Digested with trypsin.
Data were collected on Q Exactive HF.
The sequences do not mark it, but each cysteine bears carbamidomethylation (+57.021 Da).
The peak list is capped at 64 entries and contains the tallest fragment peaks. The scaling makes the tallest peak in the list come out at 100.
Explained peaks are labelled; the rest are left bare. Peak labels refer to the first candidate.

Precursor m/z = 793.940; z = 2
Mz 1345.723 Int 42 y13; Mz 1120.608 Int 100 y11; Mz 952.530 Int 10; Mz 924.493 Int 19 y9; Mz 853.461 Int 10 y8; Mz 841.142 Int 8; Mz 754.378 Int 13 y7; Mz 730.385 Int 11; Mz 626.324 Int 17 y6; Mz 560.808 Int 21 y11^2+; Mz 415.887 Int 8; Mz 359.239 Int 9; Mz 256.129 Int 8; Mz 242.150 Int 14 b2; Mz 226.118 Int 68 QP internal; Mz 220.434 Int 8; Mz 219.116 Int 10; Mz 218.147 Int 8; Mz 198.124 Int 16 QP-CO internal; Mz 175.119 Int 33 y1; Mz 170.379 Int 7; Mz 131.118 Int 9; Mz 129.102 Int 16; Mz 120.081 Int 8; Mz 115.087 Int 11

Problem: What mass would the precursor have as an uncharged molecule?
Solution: 1585.865 Da, found by subtracting 1.00728 from the m/z and multiplying the difference by 2.

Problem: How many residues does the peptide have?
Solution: 15 residues.

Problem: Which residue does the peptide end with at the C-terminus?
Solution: That is arginine (R).

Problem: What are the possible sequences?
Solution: LQPQPVAVQGPEPAR
Assignment confidence: good